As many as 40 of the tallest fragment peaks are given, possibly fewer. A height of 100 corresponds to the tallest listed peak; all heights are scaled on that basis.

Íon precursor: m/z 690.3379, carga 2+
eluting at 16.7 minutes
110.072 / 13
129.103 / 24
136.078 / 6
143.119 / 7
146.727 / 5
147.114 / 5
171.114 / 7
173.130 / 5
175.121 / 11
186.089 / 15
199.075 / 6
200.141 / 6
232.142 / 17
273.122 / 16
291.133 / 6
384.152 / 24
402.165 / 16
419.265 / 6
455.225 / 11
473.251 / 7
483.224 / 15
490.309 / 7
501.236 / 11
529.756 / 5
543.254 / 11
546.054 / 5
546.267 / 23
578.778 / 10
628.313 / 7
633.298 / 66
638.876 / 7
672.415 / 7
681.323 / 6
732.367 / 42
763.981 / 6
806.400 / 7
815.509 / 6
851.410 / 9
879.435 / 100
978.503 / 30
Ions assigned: y1+ +R at 175.121, y2+ +G at 232.142, y6+ at 546.267, y7+ +S at 633.298, y8+ +V at 732.367, y9+ +F at 879.435, y10+ +V at 978.503, b4+ at 402.165, b5+ +V at 501.236, b2-H2O+ at 199.075, b4-H2O+ at 384.152, b5-H2O+ at 483.224, prec-H2O++ at 681.323, internal-GQ at 186.089, internal-SGQ at 273.122
Hits: {"ESGQVFVSGAADGR": "99%"}
PTMs: none
Chemical formula: C57H90N18O22
Precursor error: +9.8 ppm
Share of listed intensity explained: 67%
Cleavages seen: 7 of 13
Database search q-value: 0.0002
Source protein: histidine kinase (C3Y92_13130, A0A4P6HLQ6)
Position in protein: 736-749
Neutral mass: 1378.661 Da
Stretches of unproven order: E1-Q4, G9-D12

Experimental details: Sample details: material: cells; genotype: wild type; treatment: electron donor: ethanol; dose: 20 mM; medium: sulfate basal medium with cobalt and vitamin B12; time: mid-exponential phase. Digestion was done with trypsin. MS instrument: Orbitrap Exploris 480 | fragmentation: HCD.